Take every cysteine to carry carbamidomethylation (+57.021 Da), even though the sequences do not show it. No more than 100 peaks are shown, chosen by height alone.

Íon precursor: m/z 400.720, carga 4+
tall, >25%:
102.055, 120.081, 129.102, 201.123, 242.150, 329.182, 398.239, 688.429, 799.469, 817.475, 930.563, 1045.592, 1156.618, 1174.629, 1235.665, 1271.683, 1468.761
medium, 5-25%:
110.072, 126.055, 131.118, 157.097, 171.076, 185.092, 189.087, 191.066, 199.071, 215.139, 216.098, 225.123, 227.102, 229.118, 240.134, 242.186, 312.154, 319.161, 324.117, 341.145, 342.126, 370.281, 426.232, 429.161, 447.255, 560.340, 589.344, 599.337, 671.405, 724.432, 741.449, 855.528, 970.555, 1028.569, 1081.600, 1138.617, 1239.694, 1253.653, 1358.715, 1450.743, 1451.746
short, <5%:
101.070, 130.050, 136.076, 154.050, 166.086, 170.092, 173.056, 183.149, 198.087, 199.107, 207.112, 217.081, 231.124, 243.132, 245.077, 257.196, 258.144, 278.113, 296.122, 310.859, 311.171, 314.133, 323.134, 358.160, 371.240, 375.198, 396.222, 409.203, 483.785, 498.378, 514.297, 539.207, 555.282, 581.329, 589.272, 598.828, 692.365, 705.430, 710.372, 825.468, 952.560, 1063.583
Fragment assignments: [(191.066, "y2+"), (319.161, "y3+"), (447.255, "y4+"), (560.340, "y5+"), (688.429, "y6+"), (817.475, "y7+"), (930.563, "y8+"), (310.859, "y8+++"), (1045.592, "y9+"), (1174.629, "y10+"), (1271.683, "y11+"), (1358.715, "y12+"), (242.150, "b2+"), (329.182, "b3+"), (426.232, "b4+"), (555.282, "b5+"), (173.056, "y2-H2O+"), (671.405, "y6-NH3+"), (799.469, "y7-H2O+"), (1028.569, "y9-NH3+"), (514.297, "y9-H2O++"), (1156.618, "y10-H2O+"), (1468.761, "y13-H2O+"), (225.123, "b2-NH3+"), (311.171, "b3-H2O+"), (312.154, "b3-NH3+"), (409.203, "b4-NH3+"), (398.239, "a4+"), (157.097, "internal SP-CO"), (185.092, "internal SP"), (198.087, "internal QS-H2O"), (199.107, "internal PE-CO"), (201.123, "internal DL-CO"), (215.139, "internal LE-CO"), (216.098, "internal QS"), (217.081, "internal ED-CO"), (227.102, "internal PE"), (229.118, "internal DL"), (240.134, "internal EK-H2O"), (242.186, "internal KL"), (243.132, "internal LE"), (245.077, "internal ED"), (257.196, "internal KK"), (258.144, "internal EK"), (296.122, "internal SPE-H2O"), (314.133, "internal SPE"), (324.117, "internal PED-H2O"), (342.126, "internal PED"), (358.160, "internal EDL"), (370.281, "internal KLK"), (429.161, "internal SPED"), (498.378, "internal KLKK"), (101.070, "Imm-Q"), (102.055, "Imm-E")]
Sequence: IQSPEDLEKLKKDG, 99%
Modified residues: none | Formula: C69H118N18O25 | Monoisotopic mass: 1598.8516 Da | Intensity explained: 69% | Bond coverage: 11 of 13 | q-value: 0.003 | Observed mass: 1598.851 Da | Stretches of unproven order: I1-Q2, D13-G14

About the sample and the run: The sample under study is from Mus musculus. Digestion: none; peptides measured without protease treatment. Acquisition was done on Q Exactive.